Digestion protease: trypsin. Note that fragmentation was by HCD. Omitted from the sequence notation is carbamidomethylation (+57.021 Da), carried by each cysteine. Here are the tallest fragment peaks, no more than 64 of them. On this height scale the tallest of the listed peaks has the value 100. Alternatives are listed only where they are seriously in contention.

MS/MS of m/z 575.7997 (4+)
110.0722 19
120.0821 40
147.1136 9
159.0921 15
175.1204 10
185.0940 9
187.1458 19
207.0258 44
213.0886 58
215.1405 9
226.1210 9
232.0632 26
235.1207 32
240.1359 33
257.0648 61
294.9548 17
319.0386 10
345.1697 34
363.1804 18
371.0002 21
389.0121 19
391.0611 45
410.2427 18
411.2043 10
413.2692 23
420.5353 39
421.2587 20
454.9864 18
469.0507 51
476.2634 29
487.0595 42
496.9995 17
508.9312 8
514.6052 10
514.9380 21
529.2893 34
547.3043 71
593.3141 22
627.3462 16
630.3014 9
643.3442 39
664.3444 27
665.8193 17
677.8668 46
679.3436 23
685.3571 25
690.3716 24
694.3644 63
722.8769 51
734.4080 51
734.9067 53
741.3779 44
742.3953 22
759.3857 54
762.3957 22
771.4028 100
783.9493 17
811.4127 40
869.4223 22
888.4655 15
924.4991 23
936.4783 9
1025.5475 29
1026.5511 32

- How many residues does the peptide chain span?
  21 residues in total.

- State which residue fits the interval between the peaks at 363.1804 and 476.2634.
  The gap is 113.0830, which matches leucine or isoleucine (L/I), residue mass 113.0841.

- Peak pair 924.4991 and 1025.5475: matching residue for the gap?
  Spacing 101.0484 -> threonine (T), residue mass 101.0477.

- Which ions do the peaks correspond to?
  - immonium H, 110.0722
- immonium F, 120.0821
- y1+, 175.1204
- int(PD-CO), 185.0940
- int(TL-CO), 187.1458
- int(PD), 213.0886
- int(TL), 215.1405
- int(PQ), 226.1210
- b2+, 235.1207
- b3-H2O+, 345.1697
- b3+, 363.1804
- int(PQLA), 410.2427
- y3+, 421.2587
- b4+, 476.2634
- y14+++, 514.6052
- b5-H2O+, 529.2893
- b5+, 547.3043
- y5+, 664.3444
- y12-H2O++, 685.3571
- y12++, 694.3644
- y13++, 722.8769
- b7-H2O+, 741.3779
- b7+, 759.3857
- y14-H2O++, 762.3957
- y14++, 771.4028
- y6+, 811.4127
- y7+, 924.4991
- y8+, 1025.5475
- y8+ iso1, 1026.5511

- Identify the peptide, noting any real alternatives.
  HPQLAPDPGPAGHTLFQDVFR
Chance of being right: 99%

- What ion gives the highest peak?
  The peak at m/z 771.4028 comes from y14++, that is, the last 14 residues (PGPAGHTLFQDVFR), charge 2+.

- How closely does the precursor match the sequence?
  The error is +8.6 ppm relative to the theoretical m/z of 575.7947.

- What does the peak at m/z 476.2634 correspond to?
  The signal at m/z 476.2634 is annotated b4+: the first 4 residues (HPQL), charge 1+.